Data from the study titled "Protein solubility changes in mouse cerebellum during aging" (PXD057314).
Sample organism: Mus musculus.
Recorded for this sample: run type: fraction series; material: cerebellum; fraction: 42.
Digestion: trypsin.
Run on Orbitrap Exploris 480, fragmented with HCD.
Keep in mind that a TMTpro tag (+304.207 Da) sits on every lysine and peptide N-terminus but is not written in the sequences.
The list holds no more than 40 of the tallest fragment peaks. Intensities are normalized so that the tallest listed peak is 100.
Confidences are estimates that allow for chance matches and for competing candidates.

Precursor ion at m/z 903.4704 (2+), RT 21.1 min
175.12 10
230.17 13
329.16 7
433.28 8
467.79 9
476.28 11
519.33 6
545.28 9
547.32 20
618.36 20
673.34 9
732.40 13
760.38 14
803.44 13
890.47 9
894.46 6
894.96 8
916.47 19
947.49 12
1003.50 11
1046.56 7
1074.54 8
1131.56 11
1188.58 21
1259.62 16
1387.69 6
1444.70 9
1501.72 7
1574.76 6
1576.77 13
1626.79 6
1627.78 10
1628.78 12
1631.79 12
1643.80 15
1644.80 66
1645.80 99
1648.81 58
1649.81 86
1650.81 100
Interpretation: GGGAAGGASGVSGAGAAGGGR (confidence 99%)
Elemental formula: C65[13C]7H121N25[15N]2O27 | Calculated monoisotopic mass: 1804.9101 Da | Bonds covered: 14 of 20 | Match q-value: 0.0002 | Protein match: Kelch domain-containing protein 10 (Klhdc10, Q6PAR0) | Taxon: Mus musculus | Order not shown by the fragments: G13-A14, G15-G20
Fragment assignments:
y1	175.12
y4-NH3	329.16
b3	476.28
a4	519.33
y7	545.28
b4	547.32
b5	618.36
y9	673.34
b7	732.40
y10	760.38
b8	803.44
b9	890.47
prec-H2O^2+	894.46
prec-H2O^2+ isotope	894.96
y12	916.47
b10	947.49
y13	1003.50
b11	1046.56
y14	1074.54
y15	1131.56
y16	1188.58
y17	1259.62
y19	1387.69
y20	1444.70